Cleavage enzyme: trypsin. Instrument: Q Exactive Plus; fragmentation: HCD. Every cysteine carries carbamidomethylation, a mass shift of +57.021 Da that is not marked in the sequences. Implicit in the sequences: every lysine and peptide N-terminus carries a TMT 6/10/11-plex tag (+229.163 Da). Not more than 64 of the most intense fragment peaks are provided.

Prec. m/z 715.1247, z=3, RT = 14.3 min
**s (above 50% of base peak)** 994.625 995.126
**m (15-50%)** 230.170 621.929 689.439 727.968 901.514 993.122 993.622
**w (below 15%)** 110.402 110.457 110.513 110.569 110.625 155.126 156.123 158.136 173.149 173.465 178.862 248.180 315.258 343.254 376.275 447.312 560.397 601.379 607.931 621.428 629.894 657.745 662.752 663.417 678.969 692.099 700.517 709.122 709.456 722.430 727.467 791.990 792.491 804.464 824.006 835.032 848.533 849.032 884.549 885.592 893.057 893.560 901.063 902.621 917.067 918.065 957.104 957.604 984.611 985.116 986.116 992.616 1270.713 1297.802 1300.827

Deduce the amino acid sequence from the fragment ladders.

Precursor record: m/z 715.1247 | charge 3+ | neutral mass 2142.352 Da.

The y series goes from the C-terminus, and its starting value is water plus a proton (19.018):
y1 376.275: +357.257 = K(+229.16)
y2 447.312: +71.037 = A
y3 560.397: +113.085 = L/I
y4 689.439: +129.042 = E
y5 804.464: +115.025 = D
y6 901.514: +97.050 = P
MH+ minus the last y ion: 1241.85 = residues left unassigned

b ladder, starting at 1.007 for a proton, read from the N-terminus:
b1 343.254: +342.247 = L/I with the terminal +229.16
b2 700.517: +357.263 = K(+229.16)
b4 885.592: +185.075 = possibly A + N, or G + Q (order not shown)

b 885.592 plus y 901.514 differs from the neutral mass plus two protons by 357.26 = K(+229.16)

Reading, N- to C-terminus: LK[185.075]KPDELAK (unresolved stretches are given as masses). L = Leu or Ile.

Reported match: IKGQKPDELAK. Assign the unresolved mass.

185.075 = GQ (calculated 185.080)
The whole peptide comes to 2142.355 Da, against 2142.352 measured.

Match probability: 99%
Annotated peaks:
ion	m/z
tag ion	230.17
a1	315.26
b1	343.25
y1	376.28
y2	447.31
y3	560.40
b5 2+	621.93
y7 2+	629.89
y4	689.44
b2	700.52
precursor-H2O 3+	709.12
precursor-NH3 3+	709.46
y9 2+	722.43
b7 2+	727.97
b8 2+	792.49
y5	804.46
b9 2+	849.03
b10 2+	884.55
b4	885.59
y10 2+	901.06
y6	901.51